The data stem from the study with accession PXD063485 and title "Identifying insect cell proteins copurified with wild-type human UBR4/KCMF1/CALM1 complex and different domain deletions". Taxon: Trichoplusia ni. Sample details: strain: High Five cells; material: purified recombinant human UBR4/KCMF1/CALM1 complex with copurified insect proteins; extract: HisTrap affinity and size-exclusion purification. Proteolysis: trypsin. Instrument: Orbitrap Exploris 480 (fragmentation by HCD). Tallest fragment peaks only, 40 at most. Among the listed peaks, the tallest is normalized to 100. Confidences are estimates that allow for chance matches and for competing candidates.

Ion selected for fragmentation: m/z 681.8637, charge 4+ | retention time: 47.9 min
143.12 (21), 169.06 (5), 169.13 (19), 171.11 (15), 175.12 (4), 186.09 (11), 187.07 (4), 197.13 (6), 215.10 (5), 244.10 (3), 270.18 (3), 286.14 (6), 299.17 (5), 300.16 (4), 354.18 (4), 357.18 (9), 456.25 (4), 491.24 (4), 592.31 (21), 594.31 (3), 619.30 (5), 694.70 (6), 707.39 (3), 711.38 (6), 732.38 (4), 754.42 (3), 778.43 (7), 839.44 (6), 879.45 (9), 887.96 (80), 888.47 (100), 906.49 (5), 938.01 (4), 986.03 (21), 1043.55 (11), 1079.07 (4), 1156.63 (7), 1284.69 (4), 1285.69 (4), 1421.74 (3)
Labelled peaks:
175.12: y1
594.31: y4
707.39: y5
778.43: y6
906.49: y7
1043.55: y8
1156.63: y9
1284.69: y10
1421.74: y11
711.38: y11++
839.44: y14++
887.96: y15++
592.31: y15+++
986.03: y17++
171.11: b2
270.18: b3
456.25: b5
754.42: b8
879.45: y15-NH3++
1285.69: b14-H2O
143.12: a2
169.13: internal PV-CO
186.09: internal GQ
187.07: internal DA
197.13: internal PV
215.10: internal VD
286.14: internal VDA
299.17: internal LGQ
300.16: internal DAL
354.18: internal PGAQ
357.18: internal DALG
491.24: internal PGAQH
619.30: internal PGAQHQ
888.47: y15++ isotope
Top candidate: GLVDALGQPVPGAQHQIHQALQQYR 99%
Formula: C120H190N38O35
Error: +0.0 ppm
Protein: Nucleobindin-2 isoform X1 (LOC113493950, A0A7E5VHL9)
Observed mass: 2723.426 Da
Residues the ladder does not order: G1-L2, D4-A5, L6-Q8, P9-V10, G12-Q14, Q22-Y24